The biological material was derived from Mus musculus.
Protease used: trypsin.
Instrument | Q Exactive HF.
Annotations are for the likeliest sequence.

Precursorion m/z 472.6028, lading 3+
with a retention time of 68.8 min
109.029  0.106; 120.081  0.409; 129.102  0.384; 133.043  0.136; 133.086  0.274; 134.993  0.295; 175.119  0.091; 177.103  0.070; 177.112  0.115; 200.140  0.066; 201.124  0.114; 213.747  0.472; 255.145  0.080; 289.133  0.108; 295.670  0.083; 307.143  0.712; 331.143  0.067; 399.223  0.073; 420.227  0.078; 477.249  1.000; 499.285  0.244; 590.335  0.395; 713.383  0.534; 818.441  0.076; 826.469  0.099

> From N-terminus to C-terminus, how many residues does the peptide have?
Number of residues: 13.

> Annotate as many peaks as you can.
y2 +C[Carbamidomethyl]K = 307.143, y3 +I = 420.227, y4 +G = 477.249, y5 +I = 590.335, y5++ = 295.670, y7 +DI = 818.441, b2 +AK = 200.140, b5 +DAL = 499.285, b7 +VD = 713.383, b8 +I = 826.469, y1-H2O = 129.102, y2-H2O = 289.133, int. GIC[Carbamidomethyl] = 331.143, int. DALV = 399.223, imm C(cam) = 133.043

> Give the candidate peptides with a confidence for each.
#1 AKDALVDIIGIC[Carbamidomethyl]K (0.99)

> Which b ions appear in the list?
b2, b5, b7 and b8.